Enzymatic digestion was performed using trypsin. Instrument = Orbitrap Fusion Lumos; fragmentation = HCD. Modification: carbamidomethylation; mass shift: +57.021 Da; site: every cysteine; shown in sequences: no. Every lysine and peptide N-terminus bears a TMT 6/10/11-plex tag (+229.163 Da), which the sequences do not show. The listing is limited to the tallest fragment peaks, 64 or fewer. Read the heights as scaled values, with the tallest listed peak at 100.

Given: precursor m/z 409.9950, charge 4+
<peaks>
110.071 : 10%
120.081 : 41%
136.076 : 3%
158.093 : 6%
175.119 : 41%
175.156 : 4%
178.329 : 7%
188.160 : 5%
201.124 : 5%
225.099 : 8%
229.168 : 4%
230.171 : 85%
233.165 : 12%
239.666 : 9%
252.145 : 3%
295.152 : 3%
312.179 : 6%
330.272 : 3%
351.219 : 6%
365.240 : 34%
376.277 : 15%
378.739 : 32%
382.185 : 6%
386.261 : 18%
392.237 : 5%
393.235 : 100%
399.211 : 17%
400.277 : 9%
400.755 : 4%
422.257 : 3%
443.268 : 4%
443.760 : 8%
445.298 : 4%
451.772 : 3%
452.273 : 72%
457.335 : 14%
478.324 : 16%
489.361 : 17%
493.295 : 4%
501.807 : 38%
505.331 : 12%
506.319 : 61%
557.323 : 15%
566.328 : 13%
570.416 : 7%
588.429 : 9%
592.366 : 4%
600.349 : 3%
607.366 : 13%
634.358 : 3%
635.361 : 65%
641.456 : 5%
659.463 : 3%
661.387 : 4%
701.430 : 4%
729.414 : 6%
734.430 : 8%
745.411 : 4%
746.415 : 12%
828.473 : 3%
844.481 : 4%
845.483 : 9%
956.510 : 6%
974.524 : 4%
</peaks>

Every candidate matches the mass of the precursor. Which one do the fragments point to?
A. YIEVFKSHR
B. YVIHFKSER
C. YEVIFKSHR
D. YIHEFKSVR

A. Ion types: b and y; matched: 11 for A, 2 for B, 7 for C and 4 for D.

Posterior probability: 0.99
Explained peaks: y1 +R (175.12); y2 +H (312.18); y3 +S (399.21); y4^2 +K (378.74); y5^2 +F (452.27); y6^2 +V (501.81); y7^2 +E (566.33); b1 +Y (393.24); b2 +I (506.32); b3 +E (635.36); b4 +V (734.43); y1-NH3 (158.09); y2-NH3 (295.15); y3-NH3 (382.19); y5-H2O^2 (443.27); y5-NH3^2 (443.76); y6-NH3^2 (493.30); y7-H2O^2 (557.32); a1 (365.24); a2 (478.32); a3 (607.37); SH internal (225.10); KS internal (445.30); FK internal (505.33); FKS internal (592.37); imm H (110.07); imm F (120.08); imm Y (136.08); tag ion (230.17)